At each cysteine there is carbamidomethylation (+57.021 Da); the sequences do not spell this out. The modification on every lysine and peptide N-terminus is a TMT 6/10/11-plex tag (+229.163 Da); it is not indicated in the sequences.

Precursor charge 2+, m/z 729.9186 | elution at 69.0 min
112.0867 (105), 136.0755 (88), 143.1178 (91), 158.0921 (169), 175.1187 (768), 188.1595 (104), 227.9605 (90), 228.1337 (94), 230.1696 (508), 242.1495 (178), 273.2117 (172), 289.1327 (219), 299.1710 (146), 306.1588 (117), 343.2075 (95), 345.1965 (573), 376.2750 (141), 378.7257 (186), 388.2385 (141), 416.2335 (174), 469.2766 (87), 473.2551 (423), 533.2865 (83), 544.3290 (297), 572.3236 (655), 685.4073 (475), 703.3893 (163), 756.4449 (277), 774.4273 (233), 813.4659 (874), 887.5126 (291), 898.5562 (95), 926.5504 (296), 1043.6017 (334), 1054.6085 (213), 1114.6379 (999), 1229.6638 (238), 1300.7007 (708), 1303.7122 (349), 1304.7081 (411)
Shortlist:
1. DAGVIAGLQVMR	99%
PTMs: only the fixed ones; Mass error: -0.1 ppm; Intensity explained: 76%; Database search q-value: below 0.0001; Organism: Drosophila melanogaster; Observed mass: 1457.823 Da; Residues whose order the peaks leave open: none
Interpreted peaks: [(112.0867, "immonium R-NH3"), (158.0921, "y1-NH3+"), (175.1187, "y1+"), (228.1337, "int(QV)"), (230.1696, "whole tag"), (242.1495, "int(LQ)"), (289.1327, "y2-NH3+"), (299.1710, "int(GLQ)"), (306.1588, "y2+"), (345.1965, "b1+"), (388.2385, "a2+"), (416.2335, "b2+"), (473.2551, "b3+"), (533.2865, "y4+"), (544.3290, "a4+"), (572.3236, "b4+"), (685.4073, "b5+"), (703.3893, "y6+"), (756.4449, "b6+"), (774.4273, "y7+"), (813.4659, "b7+"), (887.5126, "y8+"), (898.5562, "a8+"), (926.5504, "b8+"), (1043.6017, "y10+"), (1054.6085, "b9+"), (1114.6379, "y11+")]

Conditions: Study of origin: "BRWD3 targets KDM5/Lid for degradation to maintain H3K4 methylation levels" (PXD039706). In terms of species, the sample is from Drosophila melanogaster. Sample details: material: embryos; time: 18-24 h after egg laying; extract: anti-HA immunoprecipitation; mixed conditions: BRWD3-HA IP and Oregon-R control IP, 3 replicates each. enzyme=trypsin. Instrument = Orbitrap Fusion; fragmentation = HCD.